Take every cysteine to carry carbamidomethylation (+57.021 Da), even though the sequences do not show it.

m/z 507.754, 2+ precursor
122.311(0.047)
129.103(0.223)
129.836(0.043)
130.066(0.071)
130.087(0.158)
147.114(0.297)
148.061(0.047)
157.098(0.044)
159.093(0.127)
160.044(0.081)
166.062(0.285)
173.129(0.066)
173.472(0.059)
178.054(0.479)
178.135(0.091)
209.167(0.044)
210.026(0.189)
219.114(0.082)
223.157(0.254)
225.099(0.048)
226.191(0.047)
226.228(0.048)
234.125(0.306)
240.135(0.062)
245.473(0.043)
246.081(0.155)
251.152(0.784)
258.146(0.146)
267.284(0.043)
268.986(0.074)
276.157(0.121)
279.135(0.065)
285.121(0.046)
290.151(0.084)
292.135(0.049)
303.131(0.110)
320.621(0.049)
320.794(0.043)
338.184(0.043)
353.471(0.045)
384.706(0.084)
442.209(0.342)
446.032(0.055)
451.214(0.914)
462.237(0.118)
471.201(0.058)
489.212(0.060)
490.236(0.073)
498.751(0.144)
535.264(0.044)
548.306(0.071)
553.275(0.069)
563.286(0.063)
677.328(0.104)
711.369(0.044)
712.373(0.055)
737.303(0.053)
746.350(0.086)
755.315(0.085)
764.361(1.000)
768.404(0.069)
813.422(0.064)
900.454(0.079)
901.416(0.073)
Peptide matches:
1. LHSNTWEK (confidence 0.99)
Theoretical neutral mass: 1013.4930 Da | Measured neutral mass: 1013.493 Da | Residues the ladder does not order: none
Peak annotations: 129.10 y1-H2O; 130.09 y1-NH3; 147.11 y1; 159.09 imm W; 223.16 a2; 225.10 internal HS; 251.15 b2; 258.15 y2-H2O; 276.16 y2; 285.12 internal SNT-H2O; 303.13 internal SNT; 338.18 b3; 442.21 y7-H2O++; 451.21 y7++; 462.24 y3; 489.21 internal SNTW; 498.75 p-H2O++; 535.26 b5-H2O; 553.28 b5; 563.29 y4; 677.33 y5; 746.35 y6-H2O; 764.36 y6; 901.42 y7

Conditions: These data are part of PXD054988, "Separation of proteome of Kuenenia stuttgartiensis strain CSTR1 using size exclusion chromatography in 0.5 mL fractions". Origin (species): Candidatus Kuenenia stuttgartensis. French press lysis, SEC (Superdex 200, 100 mM ammonium bicarbonate), GAPDH internal standard, DTT/IAA, trypsin digestion, C18 desalting, nano-LC-MS/MS on Orbitrap Fusion, 60 min gradient. Conditions of this sample: run type: fraction series; strain: CSTR1; material: cell extract; extract: size exclusion fraction F4 (0.5 mL); fraction: F4. Peptides were generated by digestion with trypsin. Instrument = Orbitrap Fusion; fragmentation = HCD.